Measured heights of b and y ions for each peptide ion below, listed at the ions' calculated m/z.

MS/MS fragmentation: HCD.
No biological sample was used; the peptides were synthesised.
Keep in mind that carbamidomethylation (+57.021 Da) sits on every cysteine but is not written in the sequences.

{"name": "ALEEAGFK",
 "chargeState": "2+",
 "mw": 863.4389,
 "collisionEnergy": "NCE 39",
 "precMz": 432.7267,
 "Mz": [147.113, 185.128, 294.181, 314.171, 351.203, 422.240, 551.282, 680.325, 793.409],
 "height": [0.96, 0.47, 0.72, 0.01, 0.85, 1.00, 0.38, 0.71, 0.06],
 "label": ["y1", "b2", "y2", "b3", "y3", "y4", "y5", "y6", "y7"]}

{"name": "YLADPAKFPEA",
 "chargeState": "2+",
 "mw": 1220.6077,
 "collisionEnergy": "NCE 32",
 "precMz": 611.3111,
 "Mz": [219.098, 277.155, 316.150, 348.192, 380.205, 437.719, 453.740, 463.219, 502.266, 566.787, 591.314, 662.351, 759.404, 874.430, 906.472, 945.468, 1058.552, 1132.567],
 "height": [0.03, 1.00, 0.45, 0.14, 0.22, 0.02, 0.01, 0.49, 0.02, 0.01, 0.15, 0.06, 0.78, 0.10, 0.17, 0.22, 0.03, 0.01],
 "label": ["y2", "b2", "y3", "b3", "y7++", "y8++", "b8++", "y4", "b9++", "b10++", "y5", "y6", "y7", "y8", "b8", "y9", "y10", "b10"]}

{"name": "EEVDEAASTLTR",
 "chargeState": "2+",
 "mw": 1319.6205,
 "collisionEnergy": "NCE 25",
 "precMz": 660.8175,
 "Mz": [175.119, 259.092, 276.167, 358.161, 389.251, 424.727, 473.188, 482.241, 490.298, 531.775, 577.330, 596.296, 602.230, 648.367, 673.268, 719.405, 744.305, 831.337, 848.447, 963.474, 1062.543, 1191.585],
 "height": [0.06, 0.64, 0.16, 0.14, 0.12, 0.01, 0.07, 0.03, 0.21, 0.10, 0.74, 0.01, 0.08, 1.00, 0.09, 0.89, 0.06, 0.02, 0.36, 0.77, 0.40, 0.01],
 "label": ["y1", "b2", "y2", "b3", "y3", "y8++", "b4", "y9++", "y4", "y10++", "y5", "y11++", "b5", "y6", "b6", "y7", "b7", "b8", "y8", "y9", "y10", "y11"]}

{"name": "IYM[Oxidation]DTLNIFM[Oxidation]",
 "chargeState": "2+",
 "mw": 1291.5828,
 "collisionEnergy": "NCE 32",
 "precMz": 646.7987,
 "Mz": [166.053, 277.155, 313.122, 539.217, 640.265, 753.349, 867.392, 980.476],
 "height": [1.00, 0.05, 0.82, 0.08, 0.15, 0.06, 0.19, 0.13],
 "label": ["y1", "b2", "y2", "b4", "b5", "b6", "b7", "b8"]}

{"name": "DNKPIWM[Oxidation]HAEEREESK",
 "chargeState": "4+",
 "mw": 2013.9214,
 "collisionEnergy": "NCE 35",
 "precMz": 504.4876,
 "Mz": [147.113, 230.077, 234.145, 324.669, 358.172, 363.187, 372.176, 377.698, 389.190, 421.187, 451.215, 453.712, 455.225, 456.540, 483.214, 489.230, 492.230, 519.745, 520.909, 553.259, 557.760, 568.309, 594.602, 595.958, 623.613, 631.278, 648.331, 684.306, 724.317, 754.388, 777.374, 780.859, 829.386, 906.416, 977.453, 1114.512],
 "height": [0.43, 0.18, 0.67, 0.03, 0.08, 0.05, 0.19, 0.03, 0.38, 0.08, 0.07, 0.11, 0.07, 0.05, 0.10, 0.57, 0.05, 0.02, 0.07, 0.88, 1.00, 0.16, 0.03, 0.15, 0.02, 0.29, 0.04, 0.05, 0.50, 0.06, 0.09, 0.17, 0.14, 0.11, 0.17, 0.05],
 "label": ["y1", "b2", "y2", "y5++", "b3", "y3", "y9+++", "b6++", "y6++", "y10+++", "b7++", "y7++", "b4", "b11+++", "y11+++", "y8++", "y4", "b8++", "y12+++", "y13+++", "y9++", "b5", "b14+++", "y14+++", "b15+++", "y10++", "y5", "b11++", "y11++", "b6", "y6", "y12++", "y13++", "y7", "y8", "y9"]}

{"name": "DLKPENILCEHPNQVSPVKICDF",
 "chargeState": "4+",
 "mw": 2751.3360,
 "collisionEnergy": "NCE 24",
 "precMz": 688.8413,
 "Mz": [166.086, 229.118, 281.113, 349.179, 357.213, 405.721, 439.726, 441.144, 462.263, 483.242, 542.279, 563.607, 596.630, 606.800, 625.640, 675.330, 682.323, 697.352, 771.407, 780.877, 781.391, 810.436, 824.751, 835.404, 844.907, 863.093, 878.444, 894.441, 915.419, 937.957, 965.476, 971.961, 1064.544],
 "height": [0.27, 0.05, 0.03, 0.02, 0.02, 0.05, 0.43, 0.02, 0.05, 0.16, 0.02, 0.25, 0.27, 0.02, 0.42, 0.07, 0.11, 0.19, 0.03, 0.12, 0.14, 0.18, 0.03, 0.02, 1.00, 0.14, 0.81, 0.45, 0.11, 0.14, 0.35, 0.08, 0.04],
 "label": ["y1", "b2", "y2", "b6++", "b3", "b7++", "y7++", "y3", "b8++", "y8++", "b9++", "b14+++", "b15+++", "b10++", "b16+++", "b11++", "y5", "b6", "b20+++", "b13++", "y6", "b7", "b21+++", "y14++", "b14++", "b22+++", "y7", "b15++", "y15++", "b16++", "y8", "y16++", "y9"]}

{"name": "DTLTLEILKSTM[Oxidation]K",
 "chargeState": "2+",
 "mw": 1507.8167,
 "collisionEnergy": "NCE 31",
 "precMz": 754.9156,
 "Mz": [147.113, 217.082, 294.148, 330.166, 395.196, 418.749, 431.214, 482.228, 483.270, 539.812, 544.298, 590.336, 610.323, 646.878, 673.340, 697.402, 723.407, 786.424, 836.491, 899.508, 965.534, 1027.603, 1078.618, 1114.635, 1179.665, 1215.683, 1292.749],
 "height": [0.10, 0.30, 0.10, 0.23, 0.16, 0.01, 0.43, 0.31, 0.03, 0.14, 0.08, 0.35, 0.35, 0.25, 0.24, 0.10, 1.00, 0.14, 0.37, 0.05, 0.63, 0.01, 0.39, 0.03, 0.36, 0.01, 0.05],
 "label": ["y1", "b2", "y2", "b3", "y3", "y7++", "b4", "y4", "y8++", "y9++", "b5", "y10++", "y5", "y11++", "b6", "y12++", "y6", "b7", "y7", "b8", "y8", "b9", "y9", "b10", "y10", "b11", "y11"]}

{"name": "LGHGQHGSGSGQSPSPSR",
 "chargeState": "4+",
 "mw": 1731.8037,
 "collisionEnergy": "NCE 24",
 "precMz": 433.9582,
 "Mz": [180.106, 272.148, 308.172, 315.659, 315.664, 359.204, 446.236, 459.712, 488.223, 543.289, 552.253, 552.257, 595.768, 630.311, 630.321],
 "height": [0.06, 0.63, 0.09, 0.14, 0.14, 0.51, 0.42, 0.08, 0.41, 1.00, 0.89, 0.89, 0.35, 0.18, 0.18],
 "label": ["y3++", "y5++", "b3", "b6++", "y6++", "y3", "y4", "b10++", "b11++", "y5", "b12++", "y12++", "b13++", "b6", "y6"]}

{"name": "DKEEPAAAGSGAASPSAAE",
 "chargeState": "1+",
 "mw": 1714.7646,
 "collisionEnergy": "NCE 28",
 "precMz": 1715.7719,
 "Mz": [474.219, 502.214, 561.251, 599.267, 632.289, 670.304, 741.341, 760.347, 812.378, 847.379, 869.400, 904.401, 956.432, 975.438, 1013.453, 1046.475, 1084.491, 1155.528, 1214.565, 1242.560, 1339.612, 1343.607, 1426.645, 1497.682, 1568.719, 1600.745],
 "height": [0.32, 0.07, 0.12, 0.04, 0.03, 0.09, 0.37, 0.04, 0.39, 0.04, 0.19, 0.18, 0.24, 0.20, 0.15, 0.12, 0.34, 0.66, 0.70, 1.00, 0.03, 0.06, 0.09, 0.18, 0.22, 0.15],
 "label": ["y5", "b4", "y6", "b5", "y7", "b6", "b7", "y9", "b8", "y10", "b9", "y11", "b10", "y12", "b11", "y13", "b12", "b13", "y15", "b14", "b15", "y16", "b16", "b17", "b18", "y18"]}

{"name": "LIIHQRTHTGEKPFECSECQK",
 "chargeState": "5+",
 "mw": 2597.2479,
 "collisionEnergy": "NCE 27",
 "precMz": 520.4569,
 "Mz": [147.113, 227.175, 435.202, 500.296, 564.245, 650.000, 651.277, 707.986, 722.025, 753.672, 811.307],
 "height": [0.40, 1.00, 0.82, 0.22, 0.50, 0.41, 0.81, 0.72, 0.37, 0.62, 0.38],
 "label": ["y1", "b2", "y3", "b8++", "y4", "b16+++", "y5", "y17+++", "b18+++", "y18+++", "y6"]}

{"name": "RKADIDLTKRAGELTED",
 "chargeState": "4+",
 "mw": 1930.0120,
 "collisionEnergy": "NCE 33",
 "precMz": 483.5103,
 "Mz": [134.045, 236.137, 263.087, 285.203, 292.679, 350.193, 356.240, 364.135, 399.907, 406.735, 442.593, 457.259, 471.267, 485.607, 521.306, 523.302, 556.985, 584.352, 599.357, 599.999, 634.875, 663.386, 699.378, 727.907, 784.449, 812.462, 834.973, 913.510],
 "height": [1.00, 0.08, 0.07, 0.01, 0.06, 0.26, 0.02, 0.02, 0.02, 0.17, 0.02, 0.04, 0.31, 0.38, 0.01, 0.33, 0.19, 0.06, 0.04, 0.11, 0.02, 0.03, 0.36, 0.46, 0.22, 0.07, 0.07, 0.02],
 "label": ["y1", "b4++", "y2", "b2", "b5++", "b6++", "b3", "y3", "b10+++", "b7++", "b12+++", "b8++", "b4", "b13+++", "b9++", "b14+++", "b15+++", "b5", "b10++", "b16+++", "b11++", "b12++", "b6", "b13++", "b14++", "b7", "b15++", "b8"]}

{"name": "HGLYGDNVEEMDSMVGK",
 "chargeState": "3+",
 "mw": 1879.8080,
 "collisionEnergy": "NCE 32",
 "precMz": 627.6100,
 "Mz": [147.113, 195.088, 204.134, 264.632, 303.203, 308.172, 322.145, 379.167, 384.175, 428.701, 434.243, 471.235, 493.222, 521.275, 528.257, 557.744, 636.302, 643.283, 757.326, 767.343, 856.395, 896.385, 985.437, 1025.428, 1114.480, 1124.496],
 "height": [0.08, 0.08, 0.36, 0.01, 0.24, 0.14, 0.02, 0.03, 0.02, 0.07, 0.09, 0.26, 0.01, 0.20, 0.14, 0.01, 0.27, 0.30, 1.00, 0.25, 0.24, 0.29, 0.10, 0.31, 0.08, 0.02],
 "label": ["y1", "b2", "y2", "b5++", "y3", "b3", "b6++", "b7++", "y7++", "b8++", "y4", "b4", "b9++", "y5", "b5", "b10++", "y6", "b6", "b7", "y7", "b8", "y8", "b9", "y9", "b10", "y10"]}

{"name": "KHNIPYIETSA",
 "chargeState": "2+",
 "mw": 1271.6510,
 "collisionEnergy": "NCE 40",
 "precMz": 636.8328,
 "Mz": [177.087, 266.161, 278.135, 295.674, 377.206, 380.204, 493.288, 590.341, 753.404, 866.488, 995.531],
 "height": [1.00, 0.43, 0.13, 0.09, 0.17, 0.23, 0.43, 0.04, 0.43, 0.10, 0.06],
 "label": ["y2", "b2", "y3", "b5++", "b6++", "b3", "b4", "b5", "b6", "b7", "b8"]}